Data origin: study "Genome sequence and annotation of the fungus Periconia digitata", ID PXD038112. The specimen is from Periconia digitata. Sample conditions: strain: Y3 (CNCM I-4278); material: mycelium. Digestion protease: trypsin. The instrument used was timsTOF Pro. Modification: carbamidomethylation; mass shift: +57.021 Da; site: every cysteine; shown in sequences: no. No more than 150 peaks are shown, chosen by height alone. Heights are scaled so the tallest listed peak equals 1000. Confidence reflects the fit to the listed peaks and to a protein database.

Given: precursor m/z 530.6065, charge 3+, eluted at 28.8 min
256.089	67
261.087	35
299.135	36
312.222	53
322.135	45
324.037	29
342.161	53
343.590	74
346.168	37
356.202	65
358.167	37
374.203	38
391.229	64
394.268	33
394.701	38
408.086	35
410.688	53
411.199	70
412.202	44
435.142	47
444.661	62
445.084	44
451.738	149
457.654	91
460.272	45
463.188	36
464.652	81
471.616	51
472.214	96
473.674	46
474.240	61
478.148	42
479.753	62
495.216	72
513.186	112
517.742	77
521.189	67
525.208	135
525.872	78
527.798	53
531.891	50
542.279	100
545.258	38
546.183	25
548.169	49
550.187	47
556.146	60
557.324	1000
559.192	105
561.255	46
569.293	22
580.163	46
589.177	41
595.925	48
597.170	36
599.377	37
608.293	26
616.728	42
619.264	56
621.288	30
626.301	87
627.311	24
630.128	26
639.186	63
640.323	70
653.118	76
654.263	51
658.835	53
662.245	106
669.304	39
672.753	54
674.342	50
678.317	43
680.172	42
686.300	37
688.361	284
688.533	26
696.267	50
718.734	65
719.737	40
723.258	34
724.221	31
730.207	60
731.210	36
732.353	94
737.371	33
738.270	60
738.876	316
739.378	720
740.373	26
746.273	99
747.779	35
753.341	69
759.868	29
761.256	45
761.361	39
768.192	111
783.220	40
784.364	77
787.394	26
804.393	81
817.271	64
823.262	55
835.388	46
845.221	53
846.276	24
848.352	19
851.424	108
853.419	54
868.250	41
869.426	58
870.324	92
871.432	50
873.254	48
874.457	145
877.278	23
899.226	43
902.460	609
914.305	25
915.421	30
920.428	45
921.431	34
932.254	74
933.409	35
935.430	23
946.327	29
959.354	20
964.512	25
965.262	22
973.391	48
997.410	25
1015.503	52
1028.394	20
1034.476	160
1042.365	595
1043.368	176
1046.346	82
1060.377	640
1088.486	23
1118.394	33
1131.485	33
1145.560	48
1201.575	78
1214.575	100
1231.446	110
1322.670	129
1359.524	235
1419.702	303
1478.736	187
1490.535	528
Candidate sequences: {"LGPDKDLYMPALEK": "confident"}
Modifications: none
Molecular formula: C72H116N16O22S
Explained intensity: 32%
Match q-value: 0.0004
Source protein: 26S proteasome regulatory subunit RPN1 (PDIGIT_LOCUS15498, A0A9W4USK7)
Residues: 69-82
Peptide ends: one end was not made by the enzyme
Residues whose order the peaks leave open: D4-D6, L12-K14
Ion assignments: 557.324 y_5, 739.378 b_7, 902.460 b_8, 738.876 y_13^2+, 1419.702 y_12, 688.361 y_6, 451.738 b_8^2+, 874.457 a_8, 1322.670 y_11, 851.424 y_7, 732.353 PDKDLY internal, 626.301 b_6, 1201.575 b_11, 474.240 y_8-17^2+, 1015.503 b_9-18, 460.272 y_4, 608.293 b_6-18, 964.512 y_8